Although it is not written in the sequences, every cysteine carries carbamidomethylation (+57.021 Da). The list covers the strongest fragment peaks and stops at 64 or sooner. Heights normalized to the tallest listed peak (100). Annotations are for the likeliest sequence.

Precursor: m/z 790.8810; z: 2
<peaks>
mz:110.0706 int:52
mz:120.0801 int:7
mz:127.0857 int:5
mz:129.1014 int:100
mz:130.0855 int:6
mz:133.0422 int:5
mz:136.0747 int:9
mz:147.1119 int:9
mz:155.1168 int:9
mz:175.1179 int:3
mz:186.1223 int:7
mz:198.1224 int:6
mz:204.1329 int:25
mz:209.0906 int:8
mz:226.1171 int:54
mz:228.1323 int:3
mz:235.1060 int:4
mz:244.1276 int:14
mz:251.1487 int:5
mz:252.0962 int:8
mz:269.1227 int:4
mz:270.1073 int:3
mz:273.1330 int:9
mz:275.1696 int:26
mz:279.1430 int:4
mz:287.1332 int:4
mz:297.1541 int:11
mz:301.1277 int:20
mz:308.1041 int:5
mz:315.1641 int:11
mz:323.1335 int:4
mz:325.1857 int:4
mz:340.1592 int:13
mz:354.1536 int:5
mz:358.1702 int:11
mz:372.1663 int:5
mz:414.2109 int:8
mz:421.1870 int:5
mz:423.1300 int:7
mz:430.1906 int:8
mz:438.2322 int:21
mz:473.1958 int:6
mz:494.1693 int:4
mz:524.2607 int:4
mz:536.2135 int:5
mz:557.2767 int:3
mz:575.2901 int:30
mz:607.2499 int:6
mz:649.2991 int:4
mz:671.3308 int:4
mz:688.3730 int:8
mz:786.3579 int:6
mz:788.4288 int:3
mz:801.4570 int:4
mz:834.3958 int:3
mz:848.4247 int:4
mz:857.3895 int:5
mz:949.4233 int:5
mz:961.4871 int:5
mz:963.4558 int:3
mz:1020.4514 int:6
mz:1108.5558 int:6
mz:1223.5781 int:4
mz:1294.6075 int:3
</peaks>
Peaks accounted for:
147.1119	y1
204.1329	y2
275.1696	y3
438.2322	y4
575.2901	y5
688.3730	y6
801.4570	y7
961.4871	y8
1108.5558	y9
1223.5781	y10
1294.6075	y11
287.1332	b2
358.1702	b3
473.1958	b4
129.1014	y1-H2O
130.0855	y1-NH3
186.1223	y2-H2O
269.1227	b2-H2O
270.1073	b2-NH3
340.1592	b3-H2O
315.1641	int. KAD
372.1663	int. HYA
414.2109	int. IHY
421.1870	int. FCI
423.1300	int. DFC
494.1693	int. ADFC
524.2607	int. CIIH
536.2135	int. DFCI
110.0706	immonium H
120.0801	immonium F
133.0422	immonium C(cam)
136.0747	immonium Y
Candidate: (+43.01)-DKADFCIIHYAGK
Reliability: confident
Modifications: carbamylation on the N-terminus; Calculated mass: 1579.7453 Da; Error: +1.3 ppm; Matched intensity: 63%; Neutral mass: 1579.747 Da

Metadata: Species sampled: Homo sapiens. Experimental condition: clinical group: histologically normal; time: adult; material: platelets; extract: basic reversed-phase peptide fractionation; method: basic reversed-phase fractionation, LTQ Orbitrap Velos; fraction: 09. The proteins had been digested by trypsin. Fragmentation: HCD.